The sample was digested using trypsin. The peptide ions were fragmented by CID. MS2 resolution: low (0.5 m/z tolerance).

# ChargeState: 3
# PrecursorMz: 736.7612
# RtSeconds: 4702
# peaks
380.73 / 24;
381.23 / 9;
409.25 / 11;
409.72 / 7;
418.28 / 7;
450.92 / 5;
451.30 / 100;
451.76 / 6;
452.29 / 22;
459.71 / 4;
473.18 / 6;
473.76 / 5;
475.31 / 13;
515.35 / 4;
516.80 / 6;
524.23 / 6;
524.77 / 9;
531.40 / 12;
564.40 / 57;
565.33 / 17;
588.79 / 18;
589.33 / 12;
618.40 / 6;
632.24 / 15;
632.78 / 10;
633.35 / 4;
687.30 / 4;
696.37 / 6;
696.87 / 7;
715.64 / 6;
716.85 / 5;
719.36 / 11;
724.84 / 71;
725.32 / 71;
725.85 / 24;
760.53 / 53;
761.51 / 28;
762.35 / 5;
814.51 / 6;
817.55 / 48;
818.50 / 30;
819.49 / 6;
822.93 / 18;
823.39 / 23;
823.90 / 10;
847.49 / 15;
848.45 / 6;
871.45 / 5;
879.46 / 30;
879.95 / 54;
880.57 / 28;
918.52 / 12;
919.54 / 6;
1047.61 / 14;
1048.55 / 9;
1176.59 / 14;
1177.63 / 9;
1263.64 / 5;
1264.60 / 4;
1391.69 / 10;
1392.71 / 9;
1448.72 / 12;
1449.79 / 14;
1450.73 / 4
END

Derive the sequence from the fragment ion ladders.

Precursor neutral mass is 2207.262 Da (m/z 736.7612, charge state 3+).

y series, C-terminal end first, starting from the mass of water plus a proton (19.018):
y1 451.30: +432.28 = K(+304.21)
y2 564.40: +113.10 = L/I
y4 760.53: +196.13 = a gap that could be P + V
y5 817.55: +57.02 = G
Subtract the last y ion from the whole peptide (MH+): 1390.72 = a stretch that the mass alone does not identify

The b ions, taken from the N-terminus, build up from a proton (1.007):
b1 418.28: +417.27 = L/I with the terminal +304.21
b2 531.40: +113.12 = L/I
b3 618.40: +87.00 = S
b4 719.36: +100.96 = T
b5 847.49: +128.13 = Q
b6 918.52: +71.03 = A
b7 1047.61: +129.09 = E
b8 1176.59: +128.98 = E
b9 1263.64: +87.05 = S
b10 1391.69: +128.05 = Q
b11 1448.72: +57.03 = G

So far the sequence reads (tmtpro)-LLSTQAEESQG<gap 196.13>LK(tmtpro), with masses in place of the unread parts. Any L could be I.

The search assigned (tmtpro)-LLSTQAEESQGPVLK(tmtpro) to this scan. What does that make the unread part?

196.13: PV, 196.121 by calculation
Peptide mass: 2207.266 Da (calculated).

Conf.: 99%
Fragment matches:
380.73 → y4 2+
409.25 → y5 2+
418.28 → b1
451.30 → y1
515.35 → b7-H2O 2+
516.80 → y7 2+
524.77 → b7 2+
531.40 → b2
564.40 → y2
565.33 → y2 M+1
588.79 → b8 2+
618.40 → b3
632.24 → b9 2+
687.30 → b10-H2O 2+
696.87 → b10 2+
719.36 → b4
725.32 → b11 2+
760.53 → y4
761.51 → y4 M+1
817.55 → y5
818.50 → y5 M+1
823.39 → b13 2+
847.49 → b5
848.45 → b5 M+1
879.95 → b14 2+
918.52 → b6
919.54 → b6 M+1
1047.61 → b7
1048.55 → b7 M+1
1176.59 → b8
1177.63 → b8 M+1
1263.64 → b9
1264.60 → b9 M+1
1391.69 → b10
1392.71 → b10 M+1
1448.72 → b11